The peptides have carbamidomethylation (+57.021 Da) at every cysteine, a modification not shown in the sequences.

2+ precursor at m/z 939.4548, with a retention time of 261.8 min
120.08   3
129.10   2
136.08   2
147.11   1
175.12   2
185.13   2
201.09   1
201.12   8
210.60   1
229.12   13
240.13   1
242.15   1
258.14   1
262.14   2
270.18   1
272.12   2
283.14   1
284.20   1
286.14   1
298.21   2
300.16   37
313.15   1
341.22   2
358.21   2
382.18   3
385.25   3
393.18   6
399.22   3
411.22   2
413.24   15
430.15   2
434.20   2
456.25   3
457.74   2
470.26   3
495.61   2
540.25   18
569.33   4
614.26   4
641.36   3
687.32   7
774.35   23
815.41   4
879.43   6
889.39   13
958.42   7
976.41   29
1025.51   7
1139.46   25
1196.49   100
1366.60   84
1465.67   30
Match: DIALVGIGYSDSFFMDK
ID confidence: very strong
Explained intensity: 87%
Order not shown by the fragments: D1-I2
Interpreted peaks: 120.08: immonium F; 129.10: y1-H2O; 136.08: immonium Y; 147.11: y1; 185.13: IA internal; 201.12: a2; 229.12: b2; 262.14: y2; 270.18: LVG internal; 284.20: ALV internal; 298.21: IAL internal; 300.16: b3; 341.22: ALVG internal; 382.18: SFF internal; 393.18: y3; 413.24: b4; 540.25: y4; 569.33: b6; 687.32: y5; 774.35: y6; 889.39: y7; 976.41: y8; 1139.46: y9; 1196.49: y10; 1366.60: y12; 1465.67: y13

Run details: Species listed for the study: Homo sapiens and Toxoplasma gondii RH. The sample: strain: RH AP2XII-1 mAID / AP2XI-2 mAID; material: infected human foreskin fibroblast cells; genotype: AP2XII-1 and AP2XI-2 conditional double knockdown (auxin-inducible degron); treatment: indole-3-acetic acid (AP2 depletion); time: 48 h; medium: DMEM with 10% fetal bovine serum. Enzymatic digestion was performed using trypsin. The instrument was Q Exactive HF.